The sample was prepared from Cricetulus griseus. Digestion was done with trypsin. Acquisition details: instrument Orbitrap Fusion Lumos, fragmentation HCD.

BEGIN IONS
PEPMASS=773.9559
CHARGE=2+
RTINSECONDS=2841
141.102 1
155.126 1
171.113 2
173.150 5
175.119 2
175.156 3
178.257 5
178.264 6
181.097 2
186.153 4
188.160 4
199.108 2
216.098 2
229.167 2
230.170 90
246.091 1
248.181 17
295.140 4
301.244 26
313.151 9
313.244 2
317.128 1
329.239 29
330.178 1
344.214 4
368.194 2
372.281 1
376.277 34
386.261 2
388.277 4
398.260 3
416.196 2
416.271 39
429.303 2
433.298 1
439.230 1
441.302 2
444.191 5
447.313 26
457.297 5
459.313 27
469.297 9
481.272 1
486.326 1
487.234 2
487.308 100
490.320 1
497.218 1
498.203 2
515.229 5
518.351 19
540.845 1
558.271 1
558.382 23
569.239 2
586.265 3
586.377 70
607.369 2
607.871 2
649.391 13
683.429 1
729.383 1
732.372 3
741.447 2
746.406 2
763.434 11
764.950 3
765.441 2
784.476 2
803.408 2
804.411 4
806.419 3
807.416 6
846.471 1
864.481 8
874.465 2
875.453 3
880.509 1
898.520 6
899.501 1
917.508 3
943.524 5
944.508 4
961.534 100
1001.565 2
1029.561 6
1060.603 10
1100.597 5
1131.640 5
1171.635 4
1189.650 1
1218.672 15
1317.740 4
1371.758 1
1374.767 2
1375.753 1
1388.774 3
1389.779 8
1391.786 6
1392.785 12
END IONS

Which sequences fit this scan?
(tmt)-VSAVPTNMAAK(tmt)
Assignment confidence: 0.99

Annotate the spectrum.
171.113 (AV internal), 181.097 (PT-H2O internal), 199.108 (PT internal), 216.098 (TN internal), 230.170 (tag ion), 246.091 (NM internal), 295.140 (PTN-H2O internal), 301.244 (a1), 313.151 (PTN internal), 317.128 (NMA internal), 329.239 (b1), 376.277 (y1), 388.277 (a2), 398.260 (b2-H2O), 416.271 (b2), 429.303 (y2-H2O), 444.191 (PTNM internal), 447.313 (y2), 459.313 (a3), 469.297 (b3-H2O), 481.272 (y7++), 487.308 (b3), 515.229 (PTNMA internal), 518.351 (y3), 558.382 (a4), 586.265 (PTNMAA internal), 586.377 (b4), 649.391 (y4), 683.429 (b5), 746.406 (y5-NH3), 763.434 (y5), 764.950 (precursor-H2O++), 765.441 (precursor-NH3++), 784.476 (b6), 846.471 (y6-H2O), 864.481 (y6), 880.509 (b7-H2O), 898.520 (b7), 943.524 (y7-H2O), 944.508 (y7-NH3), 961.534 (y7), 1001.565 (a8), 1029.561 (b8), 1060.603 (y8), 1100.597 (b9), 1131.640 (y9), 1171.635 (b10), 1218.672 (y10)

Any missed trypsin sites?
Zero missed sites.